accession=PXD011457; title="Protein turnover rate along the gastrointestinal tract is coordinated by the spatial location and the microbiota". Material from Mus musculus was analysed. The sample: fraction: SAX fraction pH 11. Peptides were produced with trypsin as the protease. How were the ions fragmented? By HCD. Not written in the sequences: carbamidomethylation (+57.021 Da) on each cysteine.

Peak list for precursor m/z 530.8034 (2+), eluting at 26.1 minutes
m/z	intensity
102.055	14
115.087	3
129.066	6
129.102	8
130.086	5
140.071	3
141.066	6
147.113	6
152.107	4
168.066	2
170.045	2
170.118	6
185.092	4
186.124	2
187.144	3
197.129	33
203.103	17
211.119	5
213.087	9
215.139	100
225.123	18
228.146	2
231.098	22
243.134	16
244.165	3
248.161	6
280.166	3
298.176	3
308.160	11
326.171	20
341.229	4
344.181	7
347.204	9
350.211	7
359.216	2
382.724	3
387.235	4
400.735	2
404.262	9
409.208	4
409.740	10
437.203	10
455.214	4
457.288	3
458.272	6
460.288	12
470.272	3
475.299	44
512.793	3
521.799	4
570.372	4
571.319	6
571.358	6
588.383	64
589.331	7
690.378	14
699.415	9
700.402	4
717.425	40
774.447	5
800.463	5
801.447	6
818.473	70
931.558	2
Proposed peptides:
  ELTELARTK (confidence 0.99)
PTMs: none | Calculated mass: 1059.5924 Da | Mass error: -0.2 ppm | Intensity explained: 77% | Bonds covered: 8 of 8 | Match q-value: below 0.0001 | Protein's organism: Mus musculus | Measured neutral mass: 1059.592 Da | Order not shown by the fragments: none
Peak identities:
| m/z | ion |
|---|---|
| 147.113 | y1 |
| 248.161 | y2 |
| 404.262 | y3 |
| 475.299 | y4 |
| 588.383 | y5 |
| 717.425 | y6 |
| 359.216 | y6++ |
| 818.473 | y7 |
| 409.740 | y7++ |
| 931.558 | y8 |
| 243.134 | b2 |
| 344.181 | b3 |
| 129.102 | y1-H2O |
| 130.086 | y1-NH3 |
| 387.235 | y3-NH3 |
| 457.288 | y4-H2O |
| 458.272 | y4-NH3 |
| 570.372 | y5-H2O |
| 571.358 | y5-NH3 |
| 699.415 | y6-H2O |
| 700.402 | y6-NH3 |
| 350.211 | y6-H2O++ |
| 800.463 | y7-H2O |
| 801.447 | y7-NH3 |
| 400.735 | y7-H2O++ |
| 225.123 | b2-H2O |
| 326.171 | b3-H2O |
| 455.214 | b4-H2O |
| 102.055 | a1 |
| 215.139 | a2 |
| 521.799 | precursor-H2O++ |
| 203.103 | TE-CO internal |
| 213.087 | TE-H2O internal |
| 228.146 | AR internal |
| 231.098 | TE internal |
| 341.229 | LAR internal |
| 470.272 | ELAR internal |